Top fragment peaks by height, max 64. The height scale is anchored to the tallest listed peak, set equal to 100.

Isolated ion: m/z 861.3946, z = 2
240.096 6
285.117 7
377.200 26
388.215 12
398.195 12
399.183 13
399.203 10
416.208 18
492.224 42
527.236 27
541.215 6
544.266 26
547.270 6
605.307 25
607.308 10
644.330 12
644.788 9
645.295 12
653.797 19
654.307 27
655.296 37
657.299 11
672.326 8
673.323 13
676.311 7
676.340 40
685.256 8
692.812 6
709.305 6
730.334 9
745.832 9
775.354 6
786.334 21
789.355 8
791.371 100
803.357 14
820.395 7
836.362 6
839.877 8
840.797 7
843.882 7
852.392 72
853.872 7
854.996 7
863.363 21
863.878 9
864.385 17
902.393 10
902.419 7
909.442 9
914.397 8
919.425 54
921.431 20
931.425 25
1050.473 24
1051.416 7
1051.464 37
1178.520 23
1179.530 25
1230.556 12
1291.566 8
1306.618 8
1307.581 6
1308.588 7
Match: QSSIQQMQN(deam)AIDTEK - 99%
Modified residues: deamidation on N9; Precursor mass error: -11.1 ppm; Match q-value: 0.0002
Fragment matches:
285.117: b3-18
377.200: y3
388.215: a4
398.195: b4-18
399.183: b4-17
416.208: b4
492.224: y4
527.236: b5-17
544.266: b5
605.307: y5
644.330: a6
644.788: y11-18^2
645.295: y11-18^2 iso1
653.797: y11^2
654.307: b6-18
655.296: b6-17
672.326: b6
676.340: y6
786.334: b7-17
791.371: y7
803.357: b7
852.392: parent-18^2
902.419: y8-17
914.397: b8-17
919.425: y8
931.425: b8
1050.473: y9
1178.520: y10
1179.530: y10 iso1
1230.556: b11

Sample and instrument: The peptides result from digestion with trypsin. Source instrument: timsTOF Pro.